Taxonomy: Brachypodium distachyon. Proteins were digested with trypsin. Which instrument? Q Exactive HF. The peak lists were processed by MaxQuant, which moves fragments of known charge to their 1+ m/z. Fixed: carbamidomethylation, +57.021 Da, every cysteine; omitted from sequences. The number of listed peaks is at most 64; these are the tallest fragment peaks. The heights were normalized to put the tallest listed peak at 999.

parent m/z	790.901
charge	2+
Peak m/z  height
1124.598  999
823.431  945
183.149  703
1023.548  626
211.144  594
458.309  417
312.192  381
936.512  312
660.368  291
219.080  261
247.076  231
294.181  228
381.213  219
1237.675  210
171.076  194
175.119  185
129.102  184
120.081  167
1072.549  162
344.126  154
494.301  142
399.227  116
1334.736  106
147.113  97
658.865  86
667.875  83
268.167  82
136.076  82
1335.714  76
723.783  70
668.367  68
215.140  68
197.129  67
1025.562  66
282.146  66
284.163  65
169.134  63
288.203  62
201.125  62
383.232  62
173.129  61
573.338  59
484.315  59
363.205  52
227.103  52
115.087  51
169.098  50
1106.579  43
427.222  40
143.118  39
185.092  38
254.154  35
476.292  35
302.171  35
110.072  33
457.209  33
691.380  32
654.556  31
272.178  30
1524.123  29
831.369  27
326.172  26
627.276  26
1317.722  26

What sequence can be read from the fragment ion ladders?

Precursor: m/z 790.901; charge: 2+; neutral mass: 1579.787 Da.

y series, C-terminal end first, starting from the mass of water plus a proton (19.018):
y1 175.119: +156.101 = R
y2 288.203: +113.084 = L/I
y4 458.309: +170.106 = perhaps A + V, or G + L/I (order unknown)
y5 573.338: +115.029 = D
y6 660.368: +87.030 = S
y7 823.431: +163.063 = Y
y8 936.512: +113.081 = L/I
y9 1023.548: +87.036 = S
y10 1124.598: +101.050 = T
y11 1237.675: +113.077 = L/I
y12 1334.736: +97.061 = P
Between the last y ion and the whole peptide (MH+): 246.06 = perhaps D + M (order unknown)

The b ions, taken from the N-terminus, build up from a proton (1.007):
b2 247.076: +246.069 = perhaps D + M (order unknown)
b3 344.126: +97.050 = P
b4 457.209: +113.083 = L/I

Together the steps give (246.069 Da)PLTSLYSD(170.106 Da)LR, with each open stretch written as its mass. Each L may be isoleucine.

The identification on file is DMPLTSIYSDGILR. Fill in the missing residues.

246.069 = DM (calculated 246.067)
170.106 = GI (calculated 170.106)
Calculated mass 1579.792 Da; observed 1579.787 Da.

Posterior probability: 99%
Interpreted peaks: y10 = 1124.598 | y7 = 823.431 | int. PL-CO = 183.149 | y9 = 1023.548 | int. PL = 211.144 | y4 = 458.309 | int. PLT = 312.192 | y8 = 936.512 | y6 = 660.368 | a2 = 219.080 | b2 = 247.076 | int. PLT-H2O = 294.181 | y11 = 1237.675 | y1 = 175.119 | b3 = 344.126 | int. PLTS = 399.227 | y12 = 1334.736 | y12-H2O++ = 658.865 | y12++ = 667.875 | Y immonium = 136.076 | int. LT = 215.140 | int. LT-H2O = 197.129 | int. LTS-H2O = 284.163 | y2 = 288.203 | int. SI = 201.125 | int. SI-CO = 173.129 | y5 = 573.338 | y10-H2O = 1106.579 | int. LTS = 302.171 | b4 = 457.209 | b6-H2O = 627.276 | y12-NH3 = 1317.722